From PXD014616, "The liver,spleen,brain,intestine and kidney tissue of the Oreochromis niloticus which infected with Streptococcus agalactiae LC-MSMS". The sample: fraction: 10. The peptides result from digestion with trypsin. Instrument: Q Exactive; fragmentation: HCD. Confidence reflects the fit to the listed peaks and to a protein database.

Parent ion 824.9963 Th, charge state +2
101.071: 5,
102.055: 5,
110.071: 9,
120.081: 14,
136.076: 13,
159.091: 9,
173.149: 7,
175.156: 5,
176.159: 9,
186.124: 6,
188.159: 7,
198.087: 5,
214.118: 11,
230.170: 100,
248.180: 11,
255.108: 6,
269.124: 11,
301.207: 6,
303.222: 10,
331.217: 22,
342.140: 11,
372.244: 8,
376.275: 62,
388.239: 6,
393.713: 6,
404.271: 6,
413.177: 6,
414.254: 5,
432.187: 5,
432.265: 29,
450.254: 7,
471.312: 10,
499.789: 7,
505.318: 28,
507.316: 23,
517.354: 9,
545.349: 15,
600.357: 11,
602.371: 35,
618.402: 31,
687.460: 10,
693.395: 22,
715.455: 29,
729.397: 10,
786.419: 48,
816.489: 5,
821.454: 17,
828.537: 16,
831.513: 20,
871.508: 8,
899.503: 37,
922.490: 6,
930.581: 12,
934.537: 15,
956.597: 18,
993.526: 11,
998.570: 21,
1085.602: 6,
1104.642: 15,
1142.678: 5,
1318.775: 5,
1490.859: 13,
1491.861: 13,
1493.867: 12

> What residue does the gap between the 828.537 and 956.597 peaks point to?
Subtraction gives 128.060, which matches the residue mass of glutamine (Q) (128.059).

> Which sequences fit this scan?
1. [TMT6plex]-TTIGIIQWMK[TMT6plex] [99%]

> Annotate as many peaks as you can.
101.071 [immonium Q], 159.091 [immonium W], 230.170 [whole tag], 303.222 [a1], 331.217 [b1], 376.275 [y1], 404.271 [a2], 414.254 [b2-H2O], 432.265 [b2], 507.316 [y2], 517.354 [a3], 545.349 [b3], 602.371 [b4], 687.460 [a5], 693.395 [y3], 715.455 [b5], 816.489 [prec-NH3++], 821.454 [y4], 828.537 [b6], 934.537 [y5], 956.597 [b7], 1104.642 [y7], 1142.678 [b8], 1318.775 [y9]

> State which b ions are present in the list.
b1, b2, b3, b4, b5, b6, b7 and b8.

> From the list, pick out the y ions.
y1, y2, y3, y4, y5, y7 and y9.

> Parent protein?
Protein disulfide-isomerase (pdia2, A0A669BXF7), residues 157 to 166.

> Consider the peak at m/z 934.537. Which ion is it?
m/z 934.537: y5, the last 5 residues (IQWMK), charge 1+.